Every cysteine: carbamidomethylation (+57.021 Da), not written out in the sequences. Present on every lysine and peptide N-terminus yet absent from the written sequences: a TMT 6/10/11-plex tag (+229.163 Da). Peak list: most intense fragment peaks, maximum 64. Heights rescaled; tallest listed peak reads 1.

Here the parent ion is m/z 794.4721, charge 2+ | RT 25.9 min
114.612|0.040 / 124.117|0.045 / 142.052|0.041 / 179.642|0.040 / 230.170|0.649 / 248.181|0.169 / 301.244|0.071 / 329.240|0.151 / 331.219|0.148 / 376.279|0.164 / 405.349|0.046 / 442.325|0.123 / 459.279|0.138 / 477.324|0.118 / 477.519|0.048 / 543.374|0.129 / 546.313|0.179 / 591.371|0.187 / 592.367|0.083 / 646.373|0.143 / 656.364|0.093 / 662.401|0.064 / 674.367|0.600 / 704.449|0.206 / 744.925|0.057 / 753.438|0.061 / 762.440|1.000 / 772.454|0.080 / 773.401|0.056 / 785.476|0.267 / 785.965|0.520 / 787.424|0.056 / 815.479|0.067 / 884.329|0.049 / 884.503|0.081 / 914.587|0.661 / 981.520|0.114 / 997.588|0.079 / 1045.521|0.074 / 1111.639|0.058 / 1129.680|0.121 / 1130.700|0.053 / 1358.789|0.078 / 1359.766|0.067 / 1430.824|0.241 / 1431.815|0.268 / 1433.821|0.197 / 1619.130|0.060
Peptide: TQSQPILNTK [0.99]
Mods: only the fixed ones
Calculated mass: 1586.9398 Da
Explained intensity: 55%
Order not fixed by the main ion series: P5-I6
Ion assignments:
230.17: tag ion
331.22: b1
376.28: y1
459.28: b2
477.32: y2
546.31: b3
591.37: y3
646.37: a4
656.36: b4-H2O
674.37: b4
704.45: y4
785.48: prec-H2O 2+
785.97: prec-NH3 2+
884.50: b6
914.59: y6
997.59: b7
1111.64: b8
1129.68: y8

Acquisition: The sample was sourced from Mus musculus. Conditions of this sample: material: brain; tmt mix: wobbler and wild type; fraction: 12. The proteins were cleaved with trypsin. The experiment used Q Exactive as its mass spectrometer.